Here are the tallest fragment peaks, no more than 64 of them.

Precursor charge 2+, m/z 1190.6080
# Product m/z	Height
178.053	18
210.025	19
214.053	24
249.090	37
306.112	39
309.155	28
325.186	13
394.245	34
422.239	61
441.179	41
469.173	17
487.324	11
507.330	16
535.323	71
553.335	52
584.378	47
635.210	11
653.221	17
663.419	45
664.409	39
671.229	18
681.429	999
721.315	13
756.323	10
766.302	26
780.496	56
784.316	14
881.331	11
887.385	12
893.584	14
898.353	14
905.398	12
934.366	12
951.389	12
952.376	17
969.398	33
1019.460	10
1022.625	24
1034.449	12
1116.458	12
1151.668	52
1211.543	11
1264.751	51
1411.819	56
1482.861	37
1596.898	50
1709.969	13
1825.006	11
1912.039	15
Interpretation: TM(+15.99)GYSDLNAFIEELVPPNILK, 99%
Modifications: oxidation on M2
Elemental formula: C108H170N24O34S
Precursor mass error: -0.7 ppm
Intensity explained: 88%
Cleavages seen: 16 of 20
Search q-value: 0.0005
Neutral mass: 2379.201 Da
Stretches of unproven order: T1-M2, N18-K21
Labelled peaks: {"b(2)": 249.090, "b(3)": 306.112, "internal-PPN": 309.155, "internal-PNI": 325.186, "internal-PPNI": 422.239, "a(4)": 441.179, "b(4)": 469.173, "y(4)": 487.324, "internal-PPNIL": 535.323, "y(5)": 584.378, "b(6)-H2O": 653.221, "y(6)-NH3": 664.409, "b(6)": 671.229, "y(6)": 681.429, "a(7)": 756.323, "b(7)-H2O": 766.302, "y(7)": 780.496, "b(7)": 784.316, "b(8)-NH3": 881.331, "y(8)": 893.584, "b(8)": 898.353, "b(9)-CH4SO": 905.398, "b(9)-H2O": 951.389, "b(9)-NH3": 952.376, "b(9)": 969.398, "y(9)": 1022.625, "b(10)": 1116.458, "y(10)": 1151.668, "b(11)-H2O": 1211.543, "y(11)": 1264.751, "y(12)": 1411.819, "y(13)": 1482.861, "y(14)": 1596.898, "y(15)": 1709.969, "y(16)": 1825.006, "y(17)": 1912.039}

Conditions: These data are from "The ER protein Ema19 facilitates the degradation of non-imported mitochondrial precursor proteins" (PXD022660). Species in the dataset: Chlamydomonas reinhardtii and Saccharomyces cerevisiae. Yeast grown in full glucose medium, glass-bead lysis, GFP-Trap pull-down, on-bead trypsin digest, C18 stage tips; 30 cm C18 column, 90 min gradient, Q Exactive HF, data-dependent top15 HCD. Proteins were subjected to digestion with trypsin. Instrument = Q Exactive HF. Multiply charged fragments may be listed at their singly charged m/z, since the data were charge-deconvoluted.